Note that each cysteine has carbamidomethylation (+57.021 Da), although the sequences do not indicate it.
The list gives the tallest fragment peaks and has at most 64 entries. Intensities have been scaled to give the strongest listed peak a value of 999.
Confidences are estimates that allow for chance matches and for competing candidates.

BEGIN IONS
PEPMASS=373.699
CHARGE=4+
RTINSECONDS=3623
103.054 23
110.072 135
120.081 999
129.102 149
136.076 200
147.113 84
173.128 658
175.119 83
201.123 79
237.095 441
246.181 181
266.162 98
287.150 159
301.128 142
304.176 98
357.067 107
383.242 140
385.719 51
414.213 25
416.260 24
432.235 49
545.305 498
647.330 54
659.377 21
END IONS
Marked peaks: 246.181 [y2] | 383.242 [y3] | 304.176 [b2] | 432.235 [b3] | 287.150 [b2-17] | 266.162 [HK internal] | 301.128 [YH internal] | 414.213 [LYH internal] | 110.072 [imm. H] | 120.081 [imm. F] | 136.076 [imm. Y]
Match: FRQEGSQLYHKV (probable)
Matched intensity: 49% | Protein match: Phosphomethylpyrimidine synthase (thiC, Q88DA5) | Protein positions: 615-626 | Order not shown by the fragments: F1-R2, E4-Y9, K11-V12

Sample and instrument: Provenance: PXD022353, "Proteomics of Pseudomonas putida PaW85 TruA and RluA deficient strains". Organism of origin: Pseudomonas putida KT2440. Proteins were cut into peptides with trypsin. The instrument was LTQ Orbitrap XL.